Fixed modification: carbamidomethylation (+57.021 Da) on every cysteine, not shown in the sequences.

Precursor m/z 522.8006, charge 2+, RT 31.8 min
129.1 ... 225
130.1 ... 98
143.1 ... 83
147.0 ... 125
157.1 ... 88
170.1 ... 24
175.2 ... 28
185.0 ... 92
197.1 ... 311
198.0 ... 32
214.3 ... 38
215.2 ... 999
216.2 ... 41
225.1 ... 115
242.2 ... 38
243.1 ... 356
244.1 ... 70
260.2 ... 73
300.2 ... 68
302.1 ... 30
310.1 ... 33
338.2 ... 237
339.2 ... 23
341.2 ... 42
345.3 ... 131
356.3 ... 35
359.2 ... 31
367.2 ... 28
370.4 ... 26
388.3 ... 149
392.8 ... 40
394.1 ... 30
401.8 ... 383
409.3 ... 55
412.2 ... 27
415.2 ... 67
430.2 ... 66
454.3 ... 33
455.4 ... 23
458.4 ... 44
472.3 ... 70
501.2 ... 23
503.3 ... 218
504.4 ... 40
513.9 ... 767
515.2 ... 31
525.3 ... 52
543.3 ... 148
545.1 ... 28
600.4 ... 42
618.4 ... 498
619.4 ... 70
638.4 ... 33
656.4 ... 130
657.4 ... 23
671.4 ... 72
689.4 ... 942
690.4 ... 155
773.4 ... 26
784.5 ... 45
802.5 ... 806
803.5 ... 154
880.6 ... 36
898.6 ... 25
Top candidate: EILADDKLK
Chance of being right: 0.99
Formula: C46H81N11O16
Calculated mass: 1043.5863 Da
Mass error: +0.4 ppm
Bond coverage: 7 of 8
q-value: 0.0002
Protein: DM2 domain-containing protein (HKX05_07450, A0A147JBK9)
Protein positions: 55-63
Residues whose order the peaks leave open: E1-I2
Ion assignments: [(147.0, "y1"), (260.2, "y2"), (388.3, "y3"), (503.3, "y4"), (618.4, "y5"), (689.4, "y6"), (345.3, "y6 2+"), (802.5, "y7"), (401.8, "y7 2+"), (243.1, "b2"), (356.3, "b3"), (129.1, "y1-H2O"), (242.2, "y2-H2O"), (370.4, "y3-H2O"), (600.4, "y5-H2O"), (671.4, "y6-H2O"), (784.5, "y7-H2O"), (225.1, "b2-H2O"), (338.2, "b3-H2O"), (409.3, "b4-H2O"), (215.2, "a2"), (513.9, "prec-H2O 2+"), (504.4, "y4 isotope"), (619.4, "y5 isotope"), (690.4, "y6 isotope"), (803.5, "y7 isotope")]

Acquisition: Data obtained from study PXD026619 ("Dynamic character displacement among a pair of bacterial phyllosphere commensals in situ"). Species in the dataset: Rhizobium sp. Leaf68 and Sphingomonas sp. Leaf257. Digestion protease: trypsin. MS2 spectra: HCD, acquired on Orbitrap Fusion. Fragment masses are of low resolution, good to about 0.5 m/z.